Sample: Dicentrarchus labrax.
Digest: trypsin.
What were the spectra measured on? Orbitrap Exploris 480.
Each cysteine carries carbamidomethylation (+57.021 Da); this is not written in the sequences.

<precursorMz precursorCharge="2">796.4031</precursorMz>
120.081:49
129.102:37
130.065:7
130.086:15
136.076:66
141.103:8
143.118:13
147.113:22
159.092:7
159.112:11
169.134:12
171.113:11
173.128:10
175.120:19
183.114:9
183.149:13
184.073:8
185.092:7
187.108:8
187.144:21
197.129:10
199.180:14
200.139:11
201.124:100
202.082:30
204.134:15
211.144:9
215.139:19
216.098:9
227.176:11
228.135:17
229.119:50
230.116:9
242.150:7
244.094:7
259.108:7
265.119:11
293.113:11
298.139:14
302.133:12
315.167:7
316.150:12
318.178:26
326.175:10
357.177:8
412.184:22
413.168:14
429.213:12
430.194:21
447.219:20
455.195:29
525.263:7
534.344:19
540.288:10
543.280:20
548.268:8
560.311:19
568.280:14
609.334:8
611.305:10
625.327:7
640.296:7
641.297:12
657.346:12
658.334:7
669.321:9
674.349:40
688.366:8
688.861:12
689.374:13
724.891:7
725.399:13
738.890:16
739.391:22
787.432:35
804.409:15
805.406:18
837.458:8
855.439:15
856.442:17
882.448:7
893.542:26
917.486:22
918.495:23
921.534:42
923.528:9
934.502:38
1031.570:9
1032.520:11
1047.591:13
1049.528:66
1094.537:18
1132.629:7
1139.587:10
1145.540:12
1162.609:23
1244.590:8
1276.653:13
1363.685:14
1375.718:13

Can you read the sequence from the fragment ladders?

With a charge of 2+, the precursor at m/z 796.4031 amounts to 1590.792 Da as a neutral molecule.

Here is the y series, read from the C-terminus and starting from water plus a proton (19.018):
y1 147.113: +128.095 = K
y2 204.134: +57.021 = G
y3 318.178: +114.044 = N
y4 447.219: +129.041 = E
y5 560.311: +113.092 = L/I
y6 674.349: +114.038 = N
y7 787.432: +113.083 = L/I
y8 934.502: +147.070 = F
y9 1049.528: +115.026 = D
y10 1162.609: +113.081 = L/I
y11 1276.653: +114.044 = N
y12 1363.685: +87.032 = S
Subtract the last y ion from the whole peptide (MH+): 228.11 = a gap consistent with D + L/I, or E + V

b series, N-terminal residue first, counted from a proton (1.007):
b2 229.119: +228.112 = a gap consistent with D + L/I, or E + V, or M + P
b3 316.150: +87.031 = S
b4 430.194: +114.044 = N
b5 543.280: +113.086 = L/I

Combined: <228.112>SNLDFLNLENGK. These steps give only the mass of each gap. Leu and Ile weigh the same, so both are written L.

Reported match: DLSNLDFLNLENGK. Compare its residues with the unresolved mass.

DL accounts for the 228.112 gap (calc. 228.111).
The peptide's calculated mass is 1590.789 Da.

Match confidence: secure
What each peak is:
imm F 120.081
y1-H2O 129.102
y1-NH3 130.086
y1 147.113
int(SN-H2O) 184.073
y2-NH3 187.108
int(NL-CO) 200.139
a2 201.124
int(SN) 202.082
y2 204.134
int(EN-CO) 216.098
int(NL) 228.135
b2 229.119
int(EN) 244.094
b3-H2O 298.139
int(LSN) 315.167
b3 316.150
y3 318.178
int(NLE) 357.177
b4-H2O 412.184
b4-NH3 413.168
y4-H2O 429.213
b4 430.194
y4 447.219
y9^2 525.263
b5 543.280
y5 560.311
b6-H2O 640.296
y6 674.349
y13^2 738.890
y13^2 M+1 739.391
y7 787.432
y8 934.502
y9 1049.528
y10 1162.609
y11 1276.653
y12 1363.685